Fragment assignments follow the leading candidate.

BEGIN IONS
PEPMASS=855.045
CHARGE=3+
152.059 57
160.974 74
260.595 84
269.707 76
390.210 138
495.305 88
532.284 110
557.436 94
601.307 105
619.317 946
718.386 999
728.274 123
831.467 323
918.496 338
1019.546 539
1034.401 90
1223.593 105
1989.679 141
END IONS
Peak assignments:
390.210	y3
532.284	y5
619.317	y6
718.386	y7
831.467	y8
918.496	y9
1019.546	y10
601.307	y6-18
Plausible peptides:
#1 TGGSSYSDNMEEQSATSLVSAASQR (very likely)
Mods: none
Monoisotopic mass: 2562.1140 Da
Bond coverage: 7 of 24
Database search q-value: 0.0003

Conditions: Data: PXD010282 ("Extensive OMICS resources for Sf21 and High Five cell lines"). Organisms in this study: Spodoptera frugiperda and Trichoplusia ni. Recorded for this sample: strain: High Five; material: cells; extract: tryptic peptides, high pH reversed-phase prefractionated; method: MaxQuant Andromeda peak list, HCD FTMS. Digestion of the proteins employed trypsin. The peak lists were processed by MaxQuant, which moves fragments of known charge to their 1+ m/z.